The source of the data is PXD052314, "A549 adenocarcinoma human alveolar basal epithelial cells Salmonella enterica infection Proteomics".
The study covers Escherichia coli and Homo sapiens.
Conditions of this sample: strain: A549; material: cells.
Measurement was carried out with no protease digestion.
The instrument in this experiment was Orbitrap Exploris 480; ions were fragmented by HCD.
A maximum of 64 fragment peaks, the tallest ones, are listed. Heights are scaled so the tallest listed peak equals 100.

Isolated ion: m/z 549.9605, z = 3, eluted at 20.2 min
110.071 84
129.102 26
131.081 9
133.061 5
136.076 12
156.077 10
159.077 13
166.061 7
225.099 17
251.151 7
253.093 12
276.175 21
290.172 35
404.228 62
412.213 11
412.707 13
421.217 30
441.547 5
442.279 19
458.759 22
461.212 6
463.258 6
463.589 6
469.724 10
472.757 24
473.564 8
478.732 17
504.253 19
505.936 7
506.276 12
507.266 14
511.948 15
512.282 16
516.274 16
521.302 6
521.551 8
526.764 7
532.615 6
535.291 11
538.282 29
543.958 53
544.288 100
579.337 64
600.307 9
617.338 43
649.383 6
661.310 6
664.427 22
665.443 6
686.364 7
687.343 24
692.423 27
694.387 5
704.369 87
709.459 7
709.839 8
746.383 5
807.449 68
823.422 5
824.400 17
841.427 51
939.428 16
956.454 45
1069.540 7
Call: RALTHIDHSLSRQN
Assignment confidence: 99%
Modified residues: none
Chemical formula: C68H114N26O22
Monoisotopic mass: 1646.8601 Da
Precursor error: -0.3 ppm
Bonds covered: 10 of 13
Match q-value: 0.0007
Protein: Methionine--tRNA ligase, cytoplasmic (MARS1, P56192)
Taxon: Homo sapiens
Order not fixed by the main ion series: A2-T4, S11-R12
Assigned peaks: {"133.061": "y1 +N", "504.253": "y4 +SRQ", "617.338": "y5 +L", "704.369": "y6 +S", "841.427": "y7 +H", "421.217": "y7 2+", "956.454": "y8 +D", "478.732": "y8 2+", "1069.540": "y9 +I", "746.383": "y13 2+", "442.279": "b4", "579.337": "b5 +H", "290.172": "b5 2+", "692.423": "b6 +I", "807.449": "b7 +D", "404.228": "b7 2+", "472.757": "b8 2+ +H", "516.274": "b9 2+ +S", "694.387": "b12 2+ +LSR", "600.307": "y5-NH3", "686.364": "y6-H2O", "687.343": "y6-NH3", "823.422": "y7-H2O", "824.400": "y7-NH3", "412.213": "y7-H2O 2+", "412.707": "y7-NH3 2+", "939.428": "y8-NH3", "469.724": "y8-H2O 2+", "526.764": "y9-NH3 2+", "507.266": "b9-H2O 2+", "664.427": "a6", "543.958": "precursor-H2O 3+", "544.288": "precursor-NH3 3+", "225.099": "HS internal", "251.151": "HI internal", "253.093": "DH internal", "110.071": "immonium H"}